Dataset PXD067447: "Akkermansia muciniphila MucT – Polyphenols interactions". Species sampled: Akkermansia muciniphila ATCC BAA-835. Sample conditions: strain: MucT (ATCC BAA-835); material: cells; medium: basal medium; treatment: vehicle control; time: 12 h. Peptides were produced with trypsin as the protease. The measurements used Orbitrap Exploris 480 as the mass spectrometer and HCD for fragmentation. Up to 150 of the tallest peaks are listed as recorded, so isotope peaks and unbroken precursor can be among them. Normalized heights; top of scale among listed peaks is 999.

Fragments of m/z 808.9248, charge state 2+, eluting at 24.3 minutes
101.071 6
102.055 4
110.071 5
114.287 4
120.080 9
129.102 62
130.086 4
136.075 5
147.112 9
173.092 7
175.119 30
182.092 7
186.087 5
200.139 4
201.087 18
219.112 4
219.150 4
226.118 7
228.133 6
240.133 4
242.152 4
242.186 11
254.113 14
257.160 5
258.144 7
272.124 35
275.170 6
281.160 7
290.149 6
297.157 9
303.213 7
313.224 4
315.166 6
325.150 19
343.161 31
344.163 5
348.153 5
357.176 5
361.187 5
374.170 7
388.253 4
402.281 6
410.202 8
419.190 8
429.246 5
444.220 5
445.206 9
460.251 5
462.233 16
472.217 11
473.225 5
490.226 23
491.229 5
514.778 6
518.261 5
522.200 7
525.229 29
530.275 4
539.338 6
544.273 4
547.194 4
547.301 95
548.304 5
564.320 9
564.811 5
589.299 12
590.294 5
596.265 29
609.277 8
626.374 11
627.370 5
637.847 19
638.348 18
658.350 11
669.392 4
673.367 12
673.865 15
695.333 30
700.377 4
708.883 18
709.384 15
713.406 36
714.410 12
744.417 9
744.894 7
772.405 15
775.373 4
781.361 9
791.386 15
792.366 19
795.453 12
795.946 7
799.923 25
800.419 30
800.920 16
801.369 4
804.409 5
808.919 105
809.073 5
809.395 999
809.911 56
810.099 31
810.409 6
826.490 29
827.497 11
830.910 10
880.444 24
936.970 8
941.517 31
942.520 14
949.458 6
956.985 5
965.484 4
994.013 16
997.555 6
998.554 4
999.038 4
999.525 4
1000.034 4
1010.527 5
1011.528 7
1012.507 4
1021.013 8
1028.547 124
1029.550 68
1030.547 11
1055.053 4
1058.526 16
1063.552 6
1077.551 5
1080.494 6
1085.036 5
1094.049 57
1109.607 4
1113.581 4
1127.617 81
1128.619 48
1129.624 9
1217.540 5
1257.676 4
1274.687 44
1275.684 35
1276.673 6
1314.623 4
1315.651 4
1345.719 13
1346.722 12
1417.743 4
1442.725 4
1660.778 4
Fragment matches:
mz,ion
102.055,a1+
110.071,Imm-H
120.080,Imm-F
173.092,a2+
175.119,y1+
201.087,b2+
219.112,internal-AF
254.113,b3-H2O+
272.124,b3+
290.149,internal-AAF
303.213,y2+
315.166,a4+
325.150,b4-H2O+
343.161,b4+
344.163,b4+ 13C
361.187,internal-AAAF
402.281,y3+
462.233,a5+
472.217,b5-H2O+
473.225,b5-H2O+ 13C
490.226,b5+
491.229,b5+ 13C
514.778,y9++
539.338,y4+
589.299,b6+
626.374,y5+
637.847,y11++
638.348,y11++ 13C
673.367,y12++
673.865,y12++ 13C
700.377,y13-NH3++
708.883,y13++
709.384,y13++ 13C
713.406,y6+
714.410,y6+ 13C
799.923,precursor-H2O++
800.419,precursor-H2O++ 13C
800.920,precursor-H2O++ 13C2
808.919,precursor++
826.490,y7+
827.497,y7+ 13C
941.517,y8+
942.520,y8+ 13C
1011.528,y9-NH3+
1028.547,y9+
1029.550,y9+ 13C
1030.547,y9+ 13C2
1109.607,y10-H2O+
1127.617,y10+
1128.619,y10+ 13C
1129.624,y10+ 13C2
1274.687,y11+
1275.684,y11+ 13C
1314.623,b13+
1345.719,y12+
1346.722,y12+ 13C
1442.725,b14+
What it could be:
#1 EAAAFVSDISSHVKR [0.99]
Elemental formula: C70H113N21O23
Monoisotopic mass: 1615.8318 Da
Intensity explained: 38%
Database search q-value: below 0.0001
From protein: Phosphoribosylformylglycinamidine cyclo-ligase (Amuc_0457, B2UNI3)
Residues: 16-30
Taxon: Akkermansia muciniphila
Neutral mass: 1615.835 Da